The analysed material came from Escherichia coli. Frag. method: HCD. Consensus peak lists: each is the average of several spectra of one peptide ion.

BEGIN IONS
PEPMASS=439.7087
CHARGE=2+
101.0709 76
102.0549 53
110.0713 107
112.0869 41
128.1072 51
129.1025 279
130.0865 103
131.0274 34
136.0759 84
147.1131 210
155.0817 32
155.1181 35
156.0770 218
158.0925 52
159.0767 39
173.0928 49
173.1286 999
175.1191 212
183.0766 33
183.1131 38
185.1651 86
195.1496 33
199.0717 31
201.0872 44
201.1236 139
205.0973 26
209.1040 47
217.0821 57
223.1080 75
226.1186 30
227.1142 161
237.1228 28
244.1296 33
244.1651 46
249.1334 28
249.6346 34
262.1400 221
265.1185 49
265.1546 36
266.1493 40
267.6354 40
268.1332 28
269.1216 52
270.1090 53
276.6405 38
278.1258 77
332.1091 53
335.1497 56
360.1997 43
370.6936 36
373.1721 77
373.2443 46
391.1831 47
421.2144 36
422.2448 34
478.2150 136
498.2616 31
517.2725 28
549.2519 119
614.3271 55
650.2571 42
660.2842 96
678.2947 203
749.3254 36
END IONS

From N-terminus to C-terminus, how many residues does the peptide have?
It contains 8 residues.

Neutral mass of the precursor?
877.403 Da = 2 × (m/z − 1.00728).

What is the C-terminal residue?
Lysine, symbol K.

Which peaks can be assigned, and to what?
- 147.1131: y1
- 262.1400: y2
- 391.1831: y3
- 478.2150: y4
- 549.2519: y5
- 678.2947: y6
- 201.1236: b2
- 129.1025: y1-H2O
- 130.0865: y1-NH3
- 244.1296: y2-H2O
- 373.1721: y3-H2O
- 660.2842: y6-H2O
- 183.1131: b2-H2O
- 173.1286: a2
- 159.0767: AS internal
- 173.0928: EA-CO internal
- 183.0766: EA-H2O internal
- 199.0717: SE-H2O internal
- 201.0872: EA internal
- 217.0821: SE internal
- 332.1091: SED internal
- 102.0549: immonium E

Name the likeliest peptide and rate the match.
TVEASEDK 99%

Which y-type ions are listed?
y1, y2, y3, y4, y5 and y6.

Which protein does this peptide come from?
Peptide chain release factor RF3 (prfC, P0A7I4), residues 288 to 295.

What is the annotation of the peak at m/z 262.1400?
The m/z 262.1400 peak is y2, meaning the last 2 residues (DK), charge 1+.